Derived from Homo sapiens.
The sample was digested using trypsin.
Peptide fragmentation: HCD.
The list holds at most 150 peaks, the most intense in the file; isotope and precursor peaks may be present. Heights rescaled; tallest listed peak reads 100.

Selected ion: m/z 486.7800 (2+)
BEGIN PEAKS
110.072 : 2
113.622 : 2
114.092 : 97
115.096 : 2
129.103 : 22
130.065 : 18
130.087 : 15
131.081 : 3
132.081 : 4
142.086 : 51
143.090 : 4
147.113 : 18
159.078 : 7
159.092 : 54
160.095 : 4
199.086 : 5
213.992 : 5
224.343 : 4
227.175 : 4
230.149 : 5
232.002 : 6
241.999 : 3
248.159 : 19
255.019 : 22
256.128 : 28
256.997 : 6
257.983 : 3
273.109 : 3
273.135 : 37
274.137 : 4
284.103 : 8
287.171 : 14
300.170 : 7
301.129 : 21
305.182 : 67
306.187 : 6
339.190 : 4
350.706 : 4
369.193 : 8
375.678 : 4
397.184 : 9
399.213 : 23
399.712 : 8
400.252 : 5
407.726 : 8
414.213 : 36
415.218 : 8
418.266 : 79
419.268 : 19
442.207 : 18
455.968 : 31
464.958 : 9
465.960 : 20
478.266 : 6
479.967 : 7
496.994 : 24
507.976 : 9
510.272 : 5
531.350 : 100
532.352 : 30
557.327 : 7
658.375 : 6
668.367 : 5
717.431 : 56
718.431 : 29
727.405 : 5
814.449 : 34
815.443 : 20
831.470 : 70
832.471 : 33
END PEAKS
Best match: [Acetyl]-VNWLLGTK, very strong
Calculated monoisotopic mass: 971.5440 Da
Precursor mass error: +1.5 ppm
Cleavages seen: 7 of 7
Organism: Homo sapiens
Neutral mass: 971.545 Da
Order not shown by the fragments: none
Fragment matches:
a1	114.092
a1 13C	115.096
y1-H2O	129.103
y1-NH3	130.087
b1	142.086
b1 13C	143.090
y1	147.113
Imm-W	159.092
Imm-W 13C	160.095
int LL	227.175
y2-H2O	230.149
y2	248.159
b2	256.128
int NW-CO	273.135
int NW-CO 13C	274.137
y3-H2O	287.171
int WL	300.170
int NW	301.129
y3	305.182
y3 13C	306.187
y6-NH3^2	350.706
y4-H2O	400.252
y7-NH3^2	407.726
a3	414.213
a3 13C	415.218
y4	418.266
y4 13C	419.268
b3	442.207
parent-NH3^2	478.266
y5	531.350
y5 13C	532.352
y6	717.431
y6 13C	718.431
y7-NH3	814.449
y7	831.470
y7 13C	832.471